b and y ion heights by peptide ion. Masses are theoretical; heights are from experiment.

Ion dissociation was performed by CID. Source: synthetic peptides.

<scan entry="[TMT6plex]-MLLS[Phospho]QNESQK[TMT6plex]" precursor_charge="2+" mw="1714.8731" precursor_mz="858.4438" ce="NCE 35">
<mz_array>591.37 587.38 474.29 962.51 361.21 376.28 834.45 1129.51 1125.52 1242.59 504.33 720.41 1355.68 1340.61 996.48 754.38 417.73 678.34 882.44 1212.55</mz_array>
<intensity_array>100 94 89 81 54 49 49 40 34 29 23 21 19 18 11 3 2 2 2 2</intensity_array>
<assignment>"y3+" "b3+" "b2+" "y6+" "b1+" "y1+" "y5+" "y7+" "b7+" "y8+" "y2+" "y4+" "y9+" "b9+" "b6+" "b4+" "y5++" "y9++" "b5+" "b8+"</assignment>
</scan>

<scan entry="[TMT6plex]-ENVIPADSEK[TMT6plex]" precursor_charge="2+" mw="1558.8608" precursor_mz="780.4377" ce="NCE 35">
<mz_array>875.47 685.41 592.35 572.32 968.53 988.55 544.31 473.26 376.28 359.21 1201.66 707.38 1184.60 1087.62 505.32 853.50</mz_array>
<intensity_array>100 72 55 50 35 20 19 15 12 7 7 5 5 4 2 2</intensity_array>
<assignment>"y6+" "b4+" "y3+" "b3+" "b7+" "y7+" "y8++" "b2+" "y1+" "b1+" "y9+" "y4+" "b9+" "y8+" "y2+" "b6+"</assignment>
</scan>

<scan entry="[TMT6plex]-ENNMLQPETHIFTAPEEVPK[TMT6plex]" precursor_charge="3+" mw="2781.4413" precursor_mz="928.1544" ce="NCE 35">
<mz_array>473.26 768.89 842.42 712.35 959.48 1246.69 892.95 1155.60 998.57 1099.62 912.49 572.40 831.42 1106.03 701.44 376.28 1185.58 1286.62 748.92 718.34 799.44 1359.77 830.48 1041.51 359.21 587.30 1033.06 1098.58 1423.68 464.27 550.31 680.39 1212.63</mz_array>
<intensity_array>100 95 71 60 51 41 37 37 30 23 17 16 16 15 11 10 10 8 6 5 5 5 4 4 3 2 2 2 2 1 1 1 1</intensity_array>
<assignment>"b2+" "b11++" "b12++" "b10++" "b6+" "y9+" "b13++" "y18++" "y7+" "y8+" "y14++" "y3+" "b5+" "b17++" "y4+" "y1+" "b8+" "b9+" "y11++" "b4+" "y12++" "y10+" "y5+" "b16++" "b1+" "b3+" "y16++" "y17++" "b10+" "y6++" "y8++" "y10++" "y19++"</assignment>
</scan>

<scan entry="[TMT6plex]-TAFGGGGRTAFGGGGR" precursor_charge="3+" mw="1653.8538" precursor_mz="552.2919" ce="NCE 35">
<mz_array>467.26 740.88 722.36 627.31 403.20 712.37 663.37 621.31 402.26 525.27 655.35 683.86 517.78 606.34 720.39 777.41 331.22 346.18 175.12 496.75 439.73 311.16 289.16 173.60 553.30</mz_array>
<intensity_array>100 85 79 76 69 61 60 48 35 32 32 31 24 21 19 19 18 15 11 10 8 6 5 3 3</intensity_array>
<assignment>"b8++" "b15++" "y8+" "y14++" "y5+" "b14++" "b5+" "y7+" "b2+" "y12++" "b12++" "b13++" "b9++" "b4+" "b6+" "b7+" "b1+" "y4+" "y1+" "y11++" "y9++" "y7++" "y3+" "y4++" "b10++"</assignment>
</scan>

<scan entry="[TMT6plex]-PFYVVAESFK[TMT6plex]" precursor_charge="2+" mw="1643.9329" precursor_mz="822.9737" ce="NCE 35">
<mz_array>736.42 909.52 637.35 610.38 810.46 1008.59 835.49 1035.57 739.42 906.53 474.29 1171.66 376.28 523.34 1122.60 1318.72 1269.67</mz_array>
<intensity_array>100 96 89 84 59 57 49 46 43 37 32 31 27 21 17 8 3</intensity_array>
<assignment>"b4+" "y6+" "b3+" "y3+" "y5+" "y7+" "b5+" "b7+" "y4+" "b6+" "b2+" "y8+" "y1+" "y2+" "b8+" "y9+" "b9+"</assignment>
</scan>

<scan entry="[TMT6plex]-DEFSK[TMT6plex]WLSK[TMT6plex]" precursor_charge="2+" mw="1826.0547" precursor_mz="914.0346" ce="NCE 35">
<mz_array>741.94 762.47 463.31 1364.76 677.42 1065.60 1251.68 576.39 1206.76 376.28 474.24 1353.83 345.20 1482.87 621.31 682.88 1119.73 1451.79 603.88 560.37 626.34 708.34 726.40 533.30</mz_array>
<intensity_array>100 18 14 13 12 11 10 9 9 7 7 7 6 6 5 5 5 5 4 3 3 3 3 2</intensity_array>
<assignment>"y8++" "y4+" "y2+" "b7+" "y7++" "b5+" "b6+" "y3+" "y6+" "y1+" "b2+" "y7+" "b1+" "y8+" "b3+" "b7++" "y5+" "b8+" "y6++" "y5++" "b6++" "b4+" "b8++" "b5++"</assignment>
</scan>